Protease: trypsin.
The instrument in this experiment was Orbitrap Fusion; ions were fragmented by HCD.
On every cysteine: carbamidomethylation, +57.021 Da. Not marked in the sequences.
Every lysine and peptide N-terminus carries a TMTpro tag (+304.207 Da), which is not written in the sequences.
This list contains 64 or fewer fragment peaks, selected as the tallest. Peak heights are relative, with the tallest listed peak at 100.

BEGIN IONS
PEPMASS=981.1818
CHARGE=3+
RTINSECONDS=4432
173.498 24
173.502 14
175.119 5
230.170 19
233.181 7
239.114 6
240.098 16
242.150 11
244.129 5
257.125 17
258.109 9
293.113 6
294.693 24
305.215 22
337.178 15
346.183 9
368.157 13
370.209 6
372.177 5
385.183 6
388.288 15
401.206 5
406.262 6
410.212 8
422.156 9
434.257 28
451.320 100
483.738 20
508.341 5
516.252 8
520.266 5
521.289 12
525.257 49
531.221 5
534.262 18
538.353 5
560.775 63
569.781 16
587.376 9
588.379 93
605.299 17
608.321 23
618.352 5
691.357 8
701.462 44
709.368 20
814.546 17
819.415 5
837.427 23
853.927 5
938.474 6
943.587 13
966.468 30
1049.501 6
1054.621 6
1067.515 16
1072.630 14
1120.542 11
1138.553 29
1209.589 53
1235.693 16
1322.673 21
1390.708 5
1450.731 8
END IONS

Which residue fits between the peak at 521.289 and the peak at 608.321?
They sit 87.032 apart, and that matches serine (S) (residue mass 87.032).

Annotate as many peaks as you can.
451.320 → y1
588.379 → y2
1209.589 → b9
701.462 → y3
966.468 → b6
1138.553 → b8
434.257 → b1
294.693 → y2^2+
608.321 → b3
837.427 → b5
305.215 → cleaved tag
1322.673 → b10
709.368 → b4
257.125 → int QQ
814.546 → y4
1235.693 → y7
1067.515 → b7
240.098 → int QE-H2O
1072.630 → y6
943.587 → y5
521.289 → b2
1120.542 → b8-H2O
242.150 → int LQ
258.109 → int QE
422.156 → int YEE
691.357 → b4-H2O
1450.731 → b11
370.209 → int LQQ
293.113 → int YE
385.183 → int QQQ
938.474 → a6
406.262 → a1
1054.621 → y6-H2O
1049.501 → b7-H2O
244.129 → int TAA
372.177 → int EEI
618.352 → y7^2+
819.415 → b5-H2O

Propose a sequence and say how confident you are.
1) ESSTQETAALQQQYEEILHK [99%]

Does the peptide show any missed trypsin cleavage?
None present.

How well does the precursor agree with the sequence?
The error is -3.1 ppm relative to the theoretical m/z of 981.1848.

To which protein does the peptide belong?
Spectrin repeat containing nuclear envelope protein 1 (Syne1, A0ABK0LEP2), residues 1611 to 1630.

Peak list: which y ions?
y1, y2, y3, y4, y5, y6 and y7.